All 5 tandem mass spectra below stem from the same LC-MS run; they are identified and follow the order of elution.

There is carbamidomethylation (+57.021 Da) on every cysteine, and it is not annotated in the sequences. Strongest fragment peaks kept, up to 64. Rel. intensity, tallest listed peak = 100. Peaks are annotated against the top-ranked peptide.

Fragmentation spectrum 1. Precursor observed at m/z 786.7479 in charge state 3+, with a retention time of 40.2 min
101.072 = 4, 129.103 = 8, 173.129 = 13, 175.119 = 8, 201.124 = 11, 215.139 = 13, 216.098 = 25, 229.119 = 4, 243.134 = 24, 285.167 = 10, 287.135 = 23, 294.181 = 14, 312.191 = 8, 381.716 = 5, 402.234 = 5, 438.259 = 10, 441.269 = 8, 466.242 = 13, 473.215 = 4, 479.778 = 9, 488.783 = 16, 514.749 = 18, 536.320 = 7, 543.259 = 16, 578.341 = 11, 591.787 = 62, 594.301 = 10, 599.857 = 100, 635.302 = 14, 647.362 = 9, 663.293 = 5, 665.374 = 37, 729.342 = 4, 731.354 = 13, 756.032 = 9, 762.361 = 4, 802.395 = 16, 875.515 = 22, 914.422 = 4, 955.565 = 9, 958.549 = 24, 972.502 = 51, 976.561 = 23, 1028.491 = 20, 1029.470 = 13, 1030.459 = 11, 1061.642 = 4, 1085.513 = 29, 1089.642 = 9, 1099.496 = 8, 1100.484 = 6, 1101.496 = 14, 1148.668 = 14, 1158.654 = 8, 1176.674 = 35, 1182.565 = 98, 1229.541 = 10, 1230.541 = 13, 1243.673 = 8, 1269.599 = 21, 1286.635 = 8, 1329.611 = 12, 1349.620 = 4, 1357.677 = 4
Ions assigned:
175.119 → y1 +R
466.242 → y4 +GFS
594.301 → y5 +Q
731.354 → y6 +H
802.395 → y7 +A
1028.491 → y9 +PE
514.749 → y9++
1085.513 → y10 +G
543.259 → y10++
1182.565 → y11 +P
591.787 → y11++
1269.599 → y12 +S
635.302 → y12++
285.167 → b2 +RQ
578.341 → b5 +PPV
665.374 → b6 +S
381.716 → b7++ +P
875.515 → b8 +L
438.259 → b8++
976.561 → b9 +T
488.783 → b9++
1089.642 → b10 +L
1176.674 → b11 +S
647.362 → b6-H2O
958.549 → b9-H2O
479.778 → b9-H2O++
536.320 → b10-H2O++
1158.654 → b11-H2O
1061.642 → a10
173.129 → internal LS-CO
201.124 → internal LS
215.139 → internal LT
294.181 → internal PPV
312.191 → internal PLT
101.072 → immonium Q
Assignment: RQPPVSPLTLSPGPEAHQGFSR
Match probability: 99%

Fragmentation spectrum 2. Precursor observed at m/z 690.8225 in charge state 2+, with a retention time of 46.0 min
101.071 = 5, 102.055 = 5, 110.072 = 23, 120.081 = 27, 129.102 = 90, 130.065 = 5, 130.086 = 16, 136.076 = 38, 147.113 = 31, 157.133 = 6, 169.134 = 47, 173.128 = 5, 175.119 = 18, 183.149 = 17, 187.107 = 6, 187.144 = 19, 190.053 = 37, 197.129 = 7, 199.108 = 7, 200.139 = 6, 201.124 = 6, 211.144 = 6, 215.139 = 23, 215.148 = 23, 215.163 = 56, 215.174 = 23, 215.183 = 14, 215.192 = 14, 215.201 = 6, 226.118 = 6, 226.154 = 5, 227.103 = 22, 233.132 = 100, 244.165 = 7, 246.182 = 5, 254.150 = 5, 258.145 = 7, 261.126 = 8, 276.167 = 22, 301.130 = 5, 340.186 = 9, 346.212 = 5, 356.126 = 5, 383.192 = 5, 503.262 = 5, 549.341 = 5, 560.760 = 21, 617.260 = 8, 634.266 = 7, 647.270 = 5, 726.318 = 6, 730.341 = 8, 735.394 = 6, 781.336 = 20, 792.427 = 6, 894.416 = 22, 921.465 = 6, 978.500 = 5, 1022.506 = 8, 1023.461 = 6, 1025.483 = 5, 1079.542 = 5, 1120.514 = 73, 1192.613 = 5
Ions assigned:
147.113 → y1 +K
634.266 → y5
781.336 → y6 +F
894.416 → y7 +L
1023.461 → y8 +E
1120.514 → y9 +P
560.760 → y9++
261.126 → b2 +M[Oxidation]L
129.102 → y1-H2O
130.086 → y1-NH3
258.145 → y2-H2O
197.129 → b2-CH4SO
233.132 → a2
340.186 → internal LPE
730.341 → internal PELFQD
101.071 → immonium Q
102.055 → immonium E
120.081 → immonium F
Assignment: M[Oxidation]LPELFQDDEK
Match probability: 99%

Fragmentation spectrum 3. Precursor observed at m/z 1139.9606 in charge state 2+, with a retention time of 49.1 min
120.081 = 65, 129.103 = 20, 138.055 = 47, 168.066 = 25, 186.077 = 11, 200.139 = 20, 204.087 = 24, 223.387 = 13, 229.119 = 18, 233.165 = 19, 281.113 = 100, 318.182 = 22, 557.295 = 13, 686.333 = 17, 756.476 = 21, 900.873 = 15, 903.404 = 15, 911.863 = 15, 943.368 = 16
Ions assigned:
281.113 → y2 +FD
229.119 → b2 +VE
557.295 → b5 +AKE
686.333 → b6 +E
943.368 → b17++
200.139 → internal AK
318.182 → internal FGL
120.081 → immonium F
Assignment: VEAKEESEESDEDM[Oxidation]GFGLFD
Match probability: 90%

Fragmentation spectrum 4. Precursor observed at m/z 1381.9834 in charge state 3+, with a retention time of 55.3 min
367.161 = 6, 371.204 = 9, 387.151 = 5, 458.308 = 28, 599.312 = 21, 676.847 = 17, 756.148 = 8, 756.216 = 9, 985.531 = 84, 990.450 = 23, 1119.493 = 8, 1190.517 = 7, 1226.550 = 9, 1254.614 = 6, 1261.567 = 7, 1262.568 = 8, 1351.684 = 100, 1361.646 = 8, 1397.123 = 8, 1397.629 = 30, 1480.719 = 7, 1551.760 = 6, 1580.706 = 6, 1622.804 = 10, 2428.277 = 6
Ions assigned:
458.308 → y4
985.531 → y9
1351.684 → y13
1480.719 → y14 +E
1551.760 → y15 +A
1622.804 → y16 +A
371.204 → b3 +RVD
599.312 → b5 +ID
990.450 → b8 +EFD
1119.493 → b9 +E
1361.646 → b11 +NK
1190.517 → b20++
1261.567 → b22++ +AA
1397.123 → b25++ +AAE
367.161 → internal PGPD
387.151 → internal EQE
Assignment: RVDIDEFDENKFVDEQEEAAAAAAEPGPDPSEVDGLLR
Match probability: 90%

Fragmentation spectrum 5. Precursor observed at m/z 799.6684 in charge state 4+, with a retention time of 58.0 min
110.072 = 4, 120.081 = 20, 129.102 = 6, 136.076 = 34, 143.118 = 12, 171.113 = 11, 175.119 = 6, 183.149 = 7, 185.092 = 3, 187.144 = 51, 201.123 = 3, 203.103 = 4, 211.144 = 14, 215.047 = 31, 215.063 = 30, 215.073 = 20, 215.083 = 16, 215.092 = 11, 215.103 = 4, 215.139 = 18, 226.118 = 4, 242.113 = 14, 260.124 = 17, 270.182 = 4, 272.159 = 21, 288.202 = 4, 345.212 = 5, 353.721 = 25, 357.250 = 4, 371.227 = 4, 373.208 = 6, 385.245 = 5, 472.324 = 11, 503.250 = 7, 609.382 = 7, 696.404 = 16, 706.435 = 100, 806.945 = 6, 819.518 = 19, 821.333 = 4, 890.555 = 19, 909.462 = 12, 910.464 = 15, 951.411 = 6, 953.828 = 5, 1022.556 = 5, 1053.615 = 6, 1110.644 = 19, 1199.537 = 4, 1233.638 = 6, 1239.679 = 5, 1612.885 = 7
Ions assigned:
175.119 → y1 +R
288.202 → y2 +L
472.324 → y4 +AI
609.382 → y5 +H
706.435 → y6 +P
353.721 → y6++
819.518 → y7 +L
890.555 → y8 +A
1053.615 → y9 +Y
1110.644 → y10 +G
1239.679 → y11 +E
1612.885 → y14 +PIY
806.945 → y14++
203.103 → b2 +TT
260.124 → b3 +G
373.208 → b4 +I
185.092 → b2-H2O
242.113 → b3-H2O
345.212 → a4
143.118 → internal GI-CO
171.113 → internal GI
183.149 → internal PI-CO
201.123 → internal VT
211.144 → internal PI
270.182 → internal GIV
272.159 → internal TGI
371.227 → internal TGIV
503.250 → internal PIYE
110.072 → immonium H
136.076 → immonium Y
Assignment: TTGIVMDSGDGVTHIVPIYEGYALPHAILR
Match probability: 90%

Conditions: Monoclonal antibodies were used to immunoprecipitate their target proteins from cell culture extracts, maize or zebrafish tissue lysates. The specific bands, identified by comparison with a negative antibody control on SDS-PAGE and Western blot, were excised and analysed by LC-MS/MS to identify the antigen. Conditions of this sample: material: SDS-PAGE gel band of immunoprecipitate; treatment: immunoprecipitation with monoclonal antibody; extract: antibody pull-down, in-gel digest. Peptides were generated by digestion with trypsin. The peptide ions were fragmented by HCD.